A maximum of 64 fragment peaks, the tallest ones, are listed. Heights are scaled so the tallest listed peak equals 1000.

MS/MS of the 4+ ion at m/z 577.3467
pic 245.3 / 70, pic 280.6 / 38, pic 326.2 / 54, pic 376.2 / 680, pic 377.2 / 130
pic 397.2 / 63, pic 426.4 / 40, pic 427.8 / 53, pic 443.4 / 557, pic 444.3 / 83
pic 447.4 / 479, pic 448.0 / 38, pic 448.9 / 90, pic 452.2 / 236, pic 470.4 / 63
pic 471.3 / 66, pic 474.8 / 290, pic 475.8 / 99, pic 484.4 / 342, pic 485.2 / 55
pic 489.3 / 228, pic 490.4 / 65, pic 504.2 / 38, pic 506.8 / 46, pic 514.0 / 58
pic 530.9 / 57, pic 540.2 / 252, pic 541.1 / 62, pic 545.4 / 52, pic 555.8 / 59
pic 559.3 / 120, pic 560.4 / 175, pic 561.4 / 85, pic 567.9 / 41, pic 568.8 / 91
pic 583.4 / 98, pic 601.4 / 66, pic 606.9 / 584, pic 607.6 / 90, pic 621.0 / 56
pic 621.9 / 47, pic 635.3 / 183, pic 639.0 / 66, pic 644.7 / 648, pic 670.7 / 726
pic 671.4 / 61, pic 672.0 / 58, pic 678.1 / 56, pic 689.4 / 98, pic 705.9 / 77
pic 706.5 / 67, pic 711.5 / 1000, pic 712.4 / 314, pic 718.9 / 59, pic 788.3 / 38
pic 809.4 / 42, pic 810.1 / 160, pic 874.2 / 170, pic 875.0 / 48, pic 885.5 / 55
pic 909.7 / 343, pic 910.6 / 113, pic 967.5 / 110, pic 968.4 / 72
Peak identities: 376.2 [y1]; 489.3 [y2]; 560.4 [y3]; 280.6 [y3^2+]; 689.4 [y4]; 885.5 [y6]; 443.4 [y6^2+]; 670.7 [y8^2+]; 447.4 [y8^3+]; 705.9 [y9^2+]; 448.9 [b7^2+]; 967.5 [b8]; 484.4 [b8^2+]; 711.5 [b10^2+]; 474.8 [b10^3+]; 809.4 [b12^2+]; 540.2 [b12^3+]; 909.7 [b14^2+]; 606.9 [b14^3+]; 644.7 [b15^3+]; 874.2 [b13^2+ or y12-H2O^2+]; 490.4 [y2 M+1]; 561.4 [y3 M+1]; 968.4 [b8 M+1]
Best hit: FQEHIIQAPK[TMT6plex]PVEAIK[TMT6plex] (near certain)
Chemical formula: C102[13C]8H178N24[15N]2O27
Calculated mass: 2305.3564 Da
Precursor mass error: +0.6 ppm
Backbone bonds with an ion: 7 of 15
From protein: Cysteine and histidine-rich domain-containing protein 1 (CHORDC1, Q9UHD1)
Organism: Homo sapiens
Residues the ladder does not order: F1-Q7, P9-K10, P11-V12

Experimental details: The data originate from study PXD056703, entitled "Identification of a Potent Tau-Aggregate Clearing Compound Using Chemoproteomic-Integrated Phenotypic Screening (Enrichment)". The biological source of the sample is Homo sapiens. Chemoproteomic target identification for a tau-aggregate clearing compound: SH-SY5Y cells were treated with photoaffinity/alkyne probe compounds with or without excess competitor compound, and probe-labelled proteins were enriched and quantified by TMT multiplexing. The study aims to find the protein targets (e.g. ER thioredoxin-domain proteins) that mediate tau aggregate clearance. Experimental condition: strain: SH-SY5Y; material: cell lysate; extract: streptavidin enrichment of probe-labelled proteins. The digest was prepared with trypsin. Acquired on Orbitrap Fusion Lumos with CID. Fragments were measured at unit resolution, so match them within 0.5 m/z.